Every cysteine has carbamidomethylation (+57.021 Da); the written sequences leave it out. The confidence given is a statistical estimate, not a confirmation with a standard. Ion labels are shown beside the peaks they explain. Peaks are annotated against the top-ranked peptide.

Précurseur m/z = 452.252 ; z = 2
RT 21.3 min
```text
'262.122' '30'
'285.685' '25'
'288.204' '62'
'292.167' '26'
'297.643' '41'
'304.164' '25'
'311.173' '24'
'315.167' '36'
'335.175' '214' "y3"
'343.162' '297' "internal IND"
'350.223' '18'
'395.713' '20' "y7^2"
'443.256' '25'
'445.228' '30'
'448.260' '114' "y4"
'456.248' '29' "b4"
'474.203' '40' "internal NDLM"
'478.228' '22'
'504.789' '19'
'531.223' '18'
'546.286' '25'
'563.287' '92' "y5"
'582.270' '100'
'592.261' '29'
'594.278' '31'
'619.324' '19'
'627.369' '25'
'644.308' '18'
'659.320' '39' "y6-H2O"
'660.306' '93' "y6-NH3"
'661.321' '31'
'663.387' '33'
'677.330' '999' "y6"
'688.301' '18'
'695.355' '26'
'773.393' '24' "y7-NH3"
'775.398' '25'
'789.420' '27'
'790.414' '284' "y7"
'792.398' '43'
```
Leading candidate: LINDLMGK
How sure: confident, 99%
Elemental formula: C39H70N10O12S
Matched intensity: 73%
Protein: DNA topoisomerase (ATP-hydrolyzing) (MXAN_2483, Q1D9H0)
Location: 615-622
Taxon: Myxococcus xanthus
Stretches of unproven order: M6-K8

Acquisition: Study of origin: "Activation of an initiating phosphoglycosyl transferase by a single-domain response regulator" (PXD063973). The sample under study is from Myxococcus xanthus DK 1622. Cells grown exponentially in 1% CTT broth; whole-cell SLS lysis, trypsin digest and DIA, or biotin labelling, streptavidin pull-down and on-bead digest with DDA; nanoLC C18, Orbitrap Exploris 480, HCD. Conditions of this sample: strain: DK1622 background; material: cells. The digestion used trypsin. Spectra were recorded on Orbitrap Exploris 480 using HCD fragmentation.